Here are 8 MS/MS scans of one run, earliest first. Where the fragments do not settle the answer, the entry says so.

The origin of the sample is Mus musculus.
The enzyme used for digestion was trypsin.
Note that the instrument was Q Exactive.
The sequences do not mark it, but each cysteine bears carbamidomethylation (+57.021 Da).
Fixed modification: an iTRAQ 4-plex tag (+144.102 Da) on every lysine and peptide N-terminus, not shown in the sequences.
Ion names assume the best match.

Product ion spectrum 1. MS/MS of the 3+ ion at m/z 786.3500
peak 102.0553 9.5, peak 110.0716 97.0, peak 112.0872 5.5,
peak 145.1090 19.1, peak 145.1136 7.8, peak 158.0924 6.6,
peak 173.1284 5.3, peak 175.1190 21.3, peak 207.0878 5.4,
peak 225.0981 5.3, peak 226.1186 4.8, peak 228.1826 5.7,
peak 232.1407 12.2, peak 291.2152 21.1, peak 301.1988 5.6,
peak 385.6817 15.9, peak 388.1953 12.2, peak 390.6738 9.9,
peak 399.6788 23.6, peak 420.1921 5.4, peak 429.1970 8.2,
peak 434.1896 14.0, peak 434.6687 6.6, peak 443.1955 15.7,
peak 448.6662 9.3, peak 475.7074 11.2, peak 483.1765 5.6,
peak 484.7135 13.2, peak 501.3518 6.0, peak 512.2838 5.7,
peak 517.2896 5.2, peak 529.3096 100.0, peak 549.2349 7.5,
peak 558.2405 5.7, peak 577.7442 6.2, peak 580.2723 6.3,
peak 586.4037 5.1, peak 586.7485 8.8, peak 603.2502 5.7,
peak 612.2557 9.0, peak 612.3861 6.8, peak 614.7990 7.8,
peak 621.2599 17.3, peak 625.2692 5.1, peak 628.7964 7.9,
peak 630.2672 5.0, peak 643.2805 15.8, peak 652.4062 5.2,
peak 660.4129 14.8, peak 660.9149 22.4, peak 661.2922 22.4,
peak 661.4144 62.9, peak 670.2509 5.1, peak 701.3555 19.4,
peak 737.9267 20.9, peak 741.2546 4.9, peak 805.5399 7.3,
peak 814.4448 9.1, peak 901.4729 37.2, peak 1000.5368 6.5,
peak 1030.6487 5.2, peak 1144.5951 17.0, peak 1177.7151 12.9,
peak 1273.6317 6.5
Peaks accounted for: y1 +R (175.1190), y5 (529.3096), y7 +GD (701.3555), y8 +L (814.4448), y9 +S (901.4729), y10 +V (1000.5368), y12 +GS (1144.5951), y13 +E (1273.6317), b1 +S (232.1407), b7(2+) (448.6662), y1-NH3 (158.0924), y5-NH3 (512.2838), b3-H3PO4 (388.1953), b6-H3PO4 (661.2922), b6-H2O (741.2546), b7-H3PO4(2+) (399.6788), b8-H3PO4(2+) (443.1955), b8-H2O(2+) (483.1765), b10-H3PO4(2+) (558.2405), b11-H3PO4(2+) (586.7485), b12-H3PO4(2+) (630.2672), b12-H2O(2+) (670.2509), internal HS-H2O (207.0878), internal HS (225.0981), immonium E (102.0553), immonium H (110.0716), immonium R-NH3 (112.0872), intact tag (145.1090)
Best hit: SS[+79.9663]SGSEHSTEGSVSLGDGPLSR, about even, 40% / SSS[+79.9663]GSEHSTEGSVSLGDGPLSR, about even, 40% / SSSGS[+79.9663]EHSTEGSVSLGDGPLSR, less likely, 10%
The fragments leave the site open.
From protein: La-related protein 4 (Larp4, Q8BWW4); Location: 376-397; Organism: Mus musculus

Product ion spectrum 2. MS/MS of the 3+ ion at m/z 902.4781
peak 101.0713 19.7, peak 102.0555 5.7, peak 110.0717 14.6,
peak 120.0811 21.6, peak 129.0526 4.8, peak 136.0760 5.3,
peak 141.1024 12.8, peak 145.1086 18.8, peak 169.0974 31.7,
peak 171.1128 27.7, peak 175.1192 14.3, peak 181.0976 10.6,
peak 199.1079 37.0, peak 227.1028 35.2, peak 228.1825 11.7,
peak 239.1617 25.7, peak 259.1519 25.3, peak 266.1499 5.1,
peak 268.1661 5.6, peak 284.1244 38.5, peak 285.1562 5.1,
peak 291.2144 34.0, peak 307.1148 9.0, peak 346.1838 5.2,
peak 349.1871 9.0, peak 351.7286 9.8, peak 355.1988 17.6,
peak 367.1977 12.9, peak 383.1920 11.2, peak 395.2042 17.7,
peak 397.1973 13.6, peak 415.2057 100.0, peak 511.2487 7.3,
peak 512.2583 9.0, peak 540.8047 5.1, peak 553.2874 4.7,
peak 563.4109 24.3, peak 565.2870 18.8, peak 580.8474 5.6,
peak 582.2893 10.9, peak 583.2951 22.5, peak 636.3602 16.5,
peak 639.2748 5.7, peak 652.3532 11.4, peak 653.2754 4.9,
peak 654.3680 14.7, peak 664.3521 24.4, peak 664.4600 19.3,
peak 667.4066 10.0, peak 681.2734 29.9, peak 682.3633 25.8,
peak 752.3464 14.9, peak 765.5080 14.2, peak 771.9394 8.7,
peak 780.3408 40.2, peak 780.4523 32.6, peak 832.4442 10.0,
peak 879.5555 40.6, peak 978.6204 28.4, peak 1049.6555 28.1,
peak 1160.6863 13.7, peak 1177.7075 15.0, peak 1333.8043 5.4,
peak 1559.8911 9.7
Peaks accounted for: y1 +K (291.2144), y2 +K (563.4109), y3 +T (664.4600), y4 +T (765.5080), y5 +N (879.5555), y6 +V (978.6204), y7 +A (1049.6555), y8 +Q (1177.7075), y10 +GV (1333.8043), y10(2+) (667.4066), y12 +PE (1559.8911), y12(2+) (780.4523), b1 +N (259.1519), b2 +S (346.1838), b5 +S[+79.9663]PA (681.2734), b6 +V (780.3408), y8-NH3 (1160.6863), y8-NH3(2+) (580.8474), y12-NH3(2+) (771.9394), b3-H3PO4 (415.2057), b4-H3PO4 (512.2583), b5-H3PO4 (583.2951), b6-H3PO4 (682.3633), a5 (653.2754), a6 (752.3464), internal PA-CO (141.1024), internal PA (169.0974), internal AV (171.1128), internal PT-H2O (181.0976), internal PT (199.1079), internal PE (227.1028), internal PAP (266.1499), internal PAV (268.1661), internal PEG (284.1244), internal GVQ (285.1562), internal PAPT (367.1977), internal PEGV (383.1920), internal PEGVQ (511.2487), internal PEGVQA (582.2893), immonium Q (101.0713), immonium E (102.0555), intact tag (145.1086)
Best hit: NSS[+79.9663]PAVPAPTPEGVQAVNTTKK, almost certain, 98%
Molecular formula: C106[13C]9H194N30[15N]3O39P; Explained intensity: 75%; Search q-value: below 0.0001; From protein: Treacle protein (Tcof1, O08784); Location: 851-872; Organism: Mus musculus; Order not fixed by the main ion series: S3-A5, P7-T10, P11-E12, G13-V14

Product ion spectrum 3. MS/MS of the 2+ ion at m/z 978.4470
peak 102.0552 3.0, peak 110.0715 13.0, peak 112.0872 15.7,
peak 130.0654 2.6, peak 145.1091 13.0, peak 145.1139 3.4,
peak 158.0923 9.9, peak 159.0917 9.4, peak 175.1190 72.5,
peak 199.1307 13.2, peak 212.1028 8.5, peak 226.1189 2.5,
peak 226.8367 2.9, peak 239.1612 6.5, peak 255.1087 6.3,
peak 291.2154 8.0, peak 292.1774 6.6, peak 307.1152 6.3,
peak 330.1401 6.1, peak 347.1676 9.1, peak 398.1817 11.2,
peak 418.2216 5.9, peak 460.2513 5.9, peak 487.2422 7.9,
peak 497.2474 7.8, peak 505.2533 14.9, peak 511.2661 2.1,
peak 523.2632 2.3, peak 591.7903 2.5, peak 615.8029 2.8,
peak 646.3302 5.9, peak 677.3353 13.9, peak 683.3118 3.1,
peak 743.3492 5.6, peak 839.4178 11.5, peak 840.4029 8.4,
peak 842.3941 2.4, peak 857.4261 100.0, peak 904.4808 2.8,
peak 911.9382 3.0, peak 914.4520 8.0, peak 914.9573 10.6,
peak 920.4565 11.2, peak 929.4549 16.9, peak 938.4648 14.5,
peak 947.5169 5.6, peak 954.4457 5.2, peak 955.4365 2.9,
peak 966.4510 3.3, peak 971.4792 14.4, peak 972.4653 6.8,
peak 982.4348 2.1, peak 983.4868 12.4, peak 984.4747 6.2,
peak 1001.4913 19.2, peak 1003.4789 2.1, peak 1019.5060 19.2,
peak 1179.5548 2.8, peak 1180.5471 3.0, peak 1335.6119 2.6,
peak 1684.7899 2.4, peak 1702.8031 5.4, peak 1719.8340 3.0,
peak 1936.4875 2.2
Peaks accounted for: y1 +R (175.1190), y3 +GD (347.1676), y4 +I (460.2513), y5 +W (646.3302), y7 +PN (857.4261), y11(2+) (677.3353), b1 +F (292.1774), y1-NH3 (158.0923), y3-NH3 (330.1401), y6-NH3 (743.3492), y7-H2O (839.4178), y7-NH3 (840.4029), y8-H2O (954.4457), b3-H2O (418.2216), b4-H3PO4 (505.2533), b8-H3PO4 (1001.4913), parent-H3PO4(2+) (929.4549), internal PN (212.1028), internal PQ (226.1189), internal PNW (398.1817), internal PQRD (497.2474), internal PNWI (511.2661), internal PNWIGD (683.3118), immonium R-NH3 (112.0872), immonium W (159.0917), intact tag (145.1091)
Best hit: FGSS[+79.9663]PQRDPNWIGDR, more likely than not, 65% / FGS[+79.9663]SPQRDPNWIGDR, less likely, 35%
The fragments leave the site open.
From protein: Protein CASC3 (Casc3, Q8K3W3); Location: 260-274; Organism: Mus musculus

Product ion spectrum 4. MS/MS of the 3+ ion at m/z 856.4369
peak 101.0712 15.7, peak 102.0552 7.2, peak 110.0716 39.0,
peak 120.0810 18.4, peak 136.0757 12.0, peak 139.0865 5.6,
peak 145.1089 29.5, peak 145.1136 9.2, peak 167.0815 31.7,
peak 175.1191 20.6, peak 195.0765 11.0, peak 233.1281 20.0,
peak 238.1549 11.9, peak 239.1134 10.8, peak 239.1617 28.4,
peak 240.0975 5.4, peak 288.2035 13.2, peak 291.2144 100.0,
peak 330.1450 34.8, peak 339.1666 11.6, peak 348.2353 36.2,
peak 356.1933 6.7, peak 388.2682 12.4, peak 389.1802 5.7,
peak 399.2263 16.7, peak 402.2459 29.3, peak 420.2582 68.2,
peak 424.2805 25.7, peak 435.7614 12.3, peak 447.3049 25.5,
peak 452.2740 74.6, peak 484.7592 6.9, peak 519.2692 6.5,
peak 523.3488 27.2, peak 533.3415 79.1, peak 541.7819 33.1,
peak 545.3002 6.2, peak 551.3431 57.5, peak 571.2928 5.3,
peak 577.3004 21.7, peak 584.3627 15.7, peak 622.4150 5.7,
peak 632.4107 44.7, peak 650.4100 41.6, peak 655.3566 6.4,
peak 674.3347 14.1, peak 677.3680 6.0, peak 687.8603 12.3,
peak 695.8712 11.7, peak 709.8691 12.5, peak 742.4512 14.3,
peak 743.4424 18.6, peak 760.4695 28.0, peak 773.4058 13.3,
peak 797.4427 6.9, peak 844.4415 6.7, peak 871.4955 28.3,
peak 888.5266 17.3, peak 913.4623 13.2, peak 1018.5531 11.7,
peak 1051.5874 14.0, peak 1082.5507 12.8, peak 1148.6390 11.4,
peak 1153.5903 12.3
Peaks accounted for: y1 +K (291.2144), y2 +E (420.2582), y3 +I (533.3415), y4 +V (632.4107), y5 +Q (760.4695), y6 +Q (888.5266), y7 +Y (1051.5874), y8 +P (1148.6390), b3 +LGH (452.2740), b4 +V (551.3431), b5 +V (650.4100), b6 +M[+15.9949] (797.4427), b6(2+) (399.2263), b8(2+) +GN (484.7592), b9 +N (1082.5507), b9(2+) (541.7819), b10 +A (1153.5903), b10(2+) (577.3004), y2-H2O (402.2459), y5-H2O (742.4512), y5-NH3 (743.4424), y6-NH3 (871.4955), y6-H2O(2+) (435.7614), b9-CH4SO (1018.5531), b13-H3PO4(2+) (709.8691), a3 (424.2805), a4 (523.3488), a5 (622.4150), internal QQV (356.1933), internal PYQ (389.1802), immonium Q (101.0712), immonium E (102.0552), immonium H (110.0716), immonium Y (136.0757), intact tag (145.1089)
Best hit: LGHVVM[+15.9949]GNNAVS[+79.9663]PYQQVIEK, almost certain, 99%
Molecular formula: C104[13C]6H180N29[15N]2O35PS; Explained intensity: 69%; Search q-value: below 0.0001; From protein: Eukaryotic translation initiation factor 3 subunit E (Eif3e, P60229); Location: 388-407; Organism: Mus musculus; Order not fixed by the main ion series: L1-H3, G7-N8, V11-S12

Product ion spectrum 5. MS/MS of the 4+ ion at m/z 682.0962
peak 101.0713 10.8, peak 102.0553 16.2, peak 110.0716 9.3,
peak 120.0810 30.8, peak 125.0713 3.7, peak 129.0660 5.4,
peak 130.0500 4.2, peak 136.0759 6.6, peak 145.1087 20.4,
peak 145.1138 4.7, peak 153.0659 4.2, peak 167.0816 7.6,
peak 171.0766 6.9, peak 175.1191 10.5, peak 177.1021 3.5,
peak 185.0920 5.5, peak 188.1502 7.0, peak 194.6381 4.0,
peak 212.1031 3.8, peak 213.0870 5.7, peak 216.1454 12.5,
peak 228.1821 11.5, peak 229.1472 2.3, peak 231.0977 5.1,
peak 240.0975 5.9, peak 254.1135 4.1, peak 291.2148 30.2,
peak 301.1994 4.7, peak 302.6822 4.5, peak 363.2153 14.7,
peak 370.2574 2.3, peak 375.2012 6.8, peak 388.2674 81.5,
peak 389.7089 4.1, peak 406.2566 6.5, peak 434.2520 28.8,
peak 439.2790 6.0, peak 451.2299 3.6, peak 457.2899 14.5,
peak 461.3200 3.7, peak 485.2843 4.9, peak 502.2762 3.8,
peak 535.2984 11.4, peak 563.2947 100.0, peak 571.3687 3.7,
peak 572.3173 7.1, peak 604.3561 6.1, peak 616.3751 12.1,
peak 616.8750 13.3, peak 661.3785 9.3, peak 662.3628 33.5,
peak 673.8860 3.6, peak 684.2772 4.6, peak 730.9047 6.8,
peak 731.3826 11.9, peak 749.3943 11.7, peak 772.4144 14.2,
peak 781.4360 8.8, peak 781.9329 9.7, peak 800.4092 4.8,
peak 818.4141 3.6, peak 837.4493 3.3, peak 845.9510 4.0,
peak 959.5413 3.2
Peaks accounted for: y1 +K (291.2148), y2 +P (388.2674), y2(2+) (194.6381), b1 +A (216.1454), b2 +F (363.2153), b3 +A (434.2520), b4 +E (563.2947), b5 +V (662.3628), b6 +S (749.3943), y2-H2O (370.2574), y3-H3PO4 (457.2899), y3-H3PO4(2+) (229.1472), y4-H3PO4 (604.3561), y4-H3PO4(2+) (302.6822), y5-H3PO4 (661.3785), y8-H3PO4 (959.5413), y9-H3PO4(2+) (616.3751), y10-H3PO4(2+) (673.8860), y11-H3PO4(2+) (730.9047), y12-H3PO4(2+) (781.4360), y13-H3PO4(2+) (845.9510), b6-H2O (731.3826), b7-H2O (818.4141), a1 (188.1502), a3 (406.2566), a4 (535.2984), internal TE-H2O (213.0870), internal TE (231.0977), internal NDK (502.2762), internal KGLQ (571.3687), immonium Q (101.0713), immonium E (102.0553), immonium F (120.0810), intact tag (145.1087), y9-H3PO4(2+)+i (616.8750), y12-H3PO4(2+)+i (781.9329)
Best hit: AFAEVSSTETNDKGLQGFS[+79.9663]PK, highly likely, 90%
Molecular formula: C108[13C]9H186N28[15N]3O41P; Explained intensity: 77%; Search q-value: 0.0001; From protein: Kinesin-like protein KIF15 (Kif15, Q6P9L6); Location: 550-570; Organism: Mus musculus; Order not fixed by the main ion series: S7-S19

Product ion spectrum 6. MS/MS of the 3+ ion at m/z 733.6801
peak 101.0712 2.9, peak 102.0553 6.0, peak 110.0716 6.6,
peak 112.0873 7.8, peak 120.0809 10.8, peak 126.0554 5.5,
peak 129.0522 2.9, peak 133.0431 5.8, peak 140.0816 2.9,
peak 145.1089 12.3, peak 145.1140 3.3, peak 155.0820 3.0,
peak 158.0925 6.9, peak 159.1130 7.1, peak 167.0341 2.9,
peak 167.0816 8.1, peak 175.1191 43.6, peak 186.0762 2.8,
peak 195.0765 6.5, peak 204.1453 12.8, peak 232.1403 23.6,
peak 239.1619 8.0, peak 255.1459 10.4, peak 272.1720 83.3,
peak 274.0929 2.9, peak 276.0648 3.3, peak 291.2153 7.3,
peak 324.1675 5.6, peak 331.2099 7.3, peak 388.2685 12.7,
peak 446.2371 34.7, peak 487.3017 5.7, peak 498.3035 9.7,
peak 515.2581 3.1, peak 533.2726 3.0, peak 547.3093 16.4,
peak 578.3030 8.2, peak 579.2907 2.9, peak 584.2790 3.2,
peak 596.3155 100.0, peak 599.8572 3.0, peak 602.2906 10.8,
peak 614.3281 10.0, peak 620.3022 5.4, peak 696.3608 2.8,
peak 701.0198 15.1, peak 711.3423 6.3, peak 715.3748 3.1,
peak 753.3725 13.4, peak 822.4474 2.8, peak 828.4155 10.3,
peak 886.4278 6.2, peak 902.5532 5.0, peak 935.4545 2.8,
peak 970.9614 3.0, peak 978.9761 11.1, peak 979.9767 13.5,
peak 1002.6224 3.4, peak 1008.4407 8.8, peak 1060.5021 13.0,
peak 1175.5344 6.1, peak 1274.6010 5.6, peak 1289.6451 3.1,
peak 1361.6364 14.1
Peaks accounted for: y1 +R (175.1191), y2 +P (272.1720), b1 +S (232.1403), b2 +V (331.2099), b3 +D (446.2371), b4 +S (533.2726), b5 +S (620.3022), b8 +LCD (1008.4407), b12(2+) (753.3725), y1-NH3 (158.0925), y2-NH3 (255.1459), y6-H3PO4 (596.3155), y7-H3PO4 (711.3423), y9-H2O (1060.5021), y10-H3PO4(2+) (547.3093), y15-H3PO4(2+) (828.4155), y17-H3PO4(2+) (935.4545), b4-H2O (515.2581), b5-H2O (602.2906), b6-H2O (715.3748), a1 (204.1453), parent-H3PO4(3+) (701.0198), internal CD (276.0648), internal DLLR (498.3035), immonium R-NH3 (112.0873), immonium C(cam) (133.0431), intact tag (145.1089)
Best hit: SVDSSLCDLLRDPSAS[+79.9663]PR, highly likely, 85% / SVDSSLCDLLRDPS[+79.9663]ASPR, less likely, 15%
The fragments leave the site open.
Molecular formula: C84[13C]3H148N26[15N]O35PS; Explained intensity: 68%; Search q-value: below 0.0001; From protein: Rho guanine nucleotide exchange factor 10 (Arhgef10, Q8C033); Location: 1276-1293; Organism: Mus musculus; Order not fixed by the main ion series: L6-D8, L9-D12, P13-S16

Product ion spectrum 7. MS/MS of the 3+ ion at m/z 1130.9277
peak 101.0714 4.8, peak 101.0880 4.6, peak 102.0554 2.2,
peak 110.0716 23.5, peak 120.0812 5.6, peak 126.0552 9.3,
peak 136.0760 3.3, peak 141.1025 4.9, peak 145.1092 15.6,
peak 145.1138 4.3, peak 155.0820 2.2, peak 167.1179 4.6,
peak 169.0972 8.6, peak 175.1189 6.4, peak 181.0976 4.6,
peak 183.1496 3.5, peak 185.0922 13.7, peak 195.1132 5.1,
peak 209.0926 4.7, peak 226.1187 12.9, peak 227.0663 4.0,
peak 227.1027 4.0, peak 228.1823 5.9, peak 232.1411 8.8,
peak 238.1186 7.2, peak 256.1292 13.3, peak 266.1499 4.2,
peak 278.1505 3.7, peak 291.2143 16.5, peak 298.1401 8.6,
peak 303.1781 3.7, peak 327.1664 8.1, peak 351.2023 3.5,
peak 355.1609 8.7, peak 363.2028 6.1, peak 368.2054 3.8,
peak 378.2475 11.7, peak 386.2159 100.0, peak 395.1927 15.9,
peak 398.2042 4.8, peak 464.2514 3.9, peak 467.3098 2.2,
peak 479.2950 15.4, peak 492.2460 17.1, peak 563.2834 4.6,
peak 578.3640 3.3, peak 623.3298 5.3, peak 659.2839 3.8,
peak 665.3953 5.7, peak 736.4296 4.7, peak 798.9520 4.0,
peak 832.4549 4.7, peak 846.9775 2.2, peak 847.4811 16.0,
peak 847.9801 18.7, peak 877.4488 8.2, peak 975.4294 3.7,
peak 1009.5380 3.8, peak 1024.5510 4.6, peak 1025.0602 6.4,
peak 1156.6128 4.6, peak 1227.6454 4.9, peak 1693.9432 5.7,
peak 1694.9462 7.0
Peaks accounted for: y1 +K (291.2143), y2 +S (378.2475), y3 +T (479.2950), y4 +V (578.3640), y5 +S (665.3953), y6 +A (736.4296), y8 +SW (1009.5380), y9 +F (1156.6128), y10 +A (1227.6454), y12(2+) +PK (798.9520), y13 +P (1693.9432), y13(2+) (847.4811), y16(2+) +PQE (1024.5510), b1 +S (232.1411), b2 +A (303.1781), b8 (975.4294), b3-H3PO4 (386.2159), b8-H3PO4 (877.4488), internal PA-CO (141.1025), internal PP-CO (167.1179), internal PA (169.0972), internal PP (195.1132), internal EP-H2O (209.0926), internal PQ (226.1187), internal EP (227.1027), internal PAS-H2O (238.1186), internal PAS (256.1292), internal PPA (266.1499), internal PAE (298.1401), internal PQE (355.1609), internal PPPA (363.2028), internal PPAE (395.1927), internal PPK (467.3098), internal PPPAE (492.2460), internal PPAEPA (563.2834), immonium Q (101.0714), immonium E (102.0554), immonium F (120.0812), intact tag (145.1092), y13(2+)+i (847.9801), y16(2+)+i (1025.0602), y13+i (1694.9462)
Best hit: SAT[+79.9663]PPPAEPASLPQEPPKAFSWASVTSK, highly likely, 90%
Molecular formula: C143[13C]9H237N35[15N]3O47P; Explained intensity: 76%; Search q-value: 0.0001; From protein: Ras GTPase-activating protein-binding protein 2 (G3bp2, P97379); Location: 225-252; Organism: Mus musculus; Order not fixed by the main ion series: T3-E8, P9-L12, P13-E15, P17-K18, S21-W22

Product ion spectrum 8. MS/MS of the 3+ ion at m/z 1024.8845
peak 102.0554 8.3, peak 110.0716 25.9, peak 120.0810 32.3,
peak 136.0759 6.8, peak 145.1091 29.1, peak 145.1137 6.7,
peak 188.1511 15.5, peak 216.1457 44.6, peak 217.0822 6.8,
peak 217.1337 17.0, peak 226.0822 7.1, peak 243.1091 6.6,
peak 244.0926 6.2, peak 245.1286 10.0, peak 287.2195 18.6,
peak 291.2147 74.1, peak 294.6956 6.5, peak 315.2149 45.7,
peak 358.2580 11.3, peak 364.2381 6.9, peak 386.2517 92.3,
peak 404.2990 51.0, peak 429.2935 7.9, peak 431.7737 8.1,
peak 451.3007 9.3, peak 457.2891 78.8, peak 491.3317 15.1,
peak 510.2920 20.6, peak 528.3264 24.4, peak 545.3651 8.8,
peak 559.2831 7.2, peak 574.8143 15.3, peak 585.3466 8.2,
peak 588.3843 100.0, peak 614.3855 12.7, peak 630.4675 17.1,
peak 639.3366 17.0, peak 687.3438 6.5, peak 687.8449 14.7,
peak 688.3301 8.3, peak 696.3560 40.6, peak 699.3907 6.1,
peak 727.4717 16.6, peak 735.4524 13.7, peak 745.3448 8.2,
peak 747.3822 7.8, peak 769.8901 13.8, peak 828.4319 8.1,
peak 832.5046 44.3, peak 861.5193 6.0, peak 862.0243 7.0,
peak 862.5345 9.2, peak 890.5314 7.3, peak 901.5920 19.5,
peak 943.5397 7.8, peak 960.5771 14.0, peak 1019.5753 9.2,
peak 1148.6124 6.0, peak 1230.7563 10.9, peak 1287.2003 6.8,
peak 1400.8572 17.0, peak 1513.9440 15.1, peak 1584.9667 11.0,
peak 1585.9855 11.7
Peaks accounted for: y1 +K (291.2147), y2 +L (404.2990), y4 +LI (630.4675), y6 +RD (901.5920), y6(2+) (451.3007), y9 +LTD (1230.7563), y11 +GI (1400.8572), y12 +L (1513.9440), y13 +A (1584.9667), y14(2+) +H (861.5193), y16(2+) +PT (960.5771), b1 +A (216.1457), b2 +V (315.2149), b3 +A (386.2517), b4 +A (457.2891), b5 +A (528.3264), b6 +G (585.3466), b8 +GG (699.3907), b9 +E (828.4319), a1 (188.1511), a2 (287.2195), a3 (358.2580), a4 (429.2935), internal TD (217.0822), internal GGE-H2O (226.0822), internal AGGG (243.1091), internal GGE (244.0926), immonium E (102.0554), immonium H (110.0716), intact tag (145.1091), y14(2+)+i (862.0243)
Best hit: AVAAAGGGEGTS[+79.9663]PTHALGILTDRDLILK, more likely than not, 75% / AVAAAGGGEGT[+79.9663]SPTHALGILTDRDLILK, less likely, 20%
The fragments leave the site open.
From protein: Protein phosphatase 1 regulatory subunit 3F (Ppp1r3f, Q9JIG4); Location: 508-535; Organism: Mus musculus